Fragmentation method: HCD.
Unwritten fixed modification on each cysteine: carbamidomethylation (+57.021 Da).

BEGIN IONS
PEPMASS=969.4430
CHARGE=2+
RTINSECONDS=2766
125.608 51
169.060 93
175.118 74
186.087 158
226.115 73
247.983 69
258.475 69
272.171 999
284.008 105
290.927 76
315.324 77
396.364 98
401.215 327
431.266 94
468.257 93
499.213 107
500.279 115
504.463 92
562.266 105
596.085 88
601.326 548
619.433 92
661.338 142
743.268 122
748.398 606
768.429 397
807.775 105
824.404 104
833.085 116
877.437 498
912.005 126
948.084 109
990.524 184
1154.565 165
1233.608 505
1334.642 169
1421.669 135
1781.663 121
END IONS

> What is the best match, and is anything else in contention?
1) QCLDSTDQLEFTVEPR: high, 90%

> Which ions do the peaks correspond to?
y1 at 175.118, y2 at 272.171, y3 at 401.215, y4 at 500.279, y5 at 601.326, y6 at 748.398, y7 at 877.437, y8 at 990.524, y10 at 1233.608, y11 at 1334.642, y12 at 1421.669

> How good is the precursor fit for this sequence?
The computed m/z is 969.4491; the error is therefore -6.3 ppm.

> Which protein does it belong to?
Reticulon-2 (RTN2, O75298), residues 254 to 269.

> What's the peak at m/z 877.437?
That peak, m/z 877.437, is y7: the last 7 residues (EFTVEPR), charge 1+.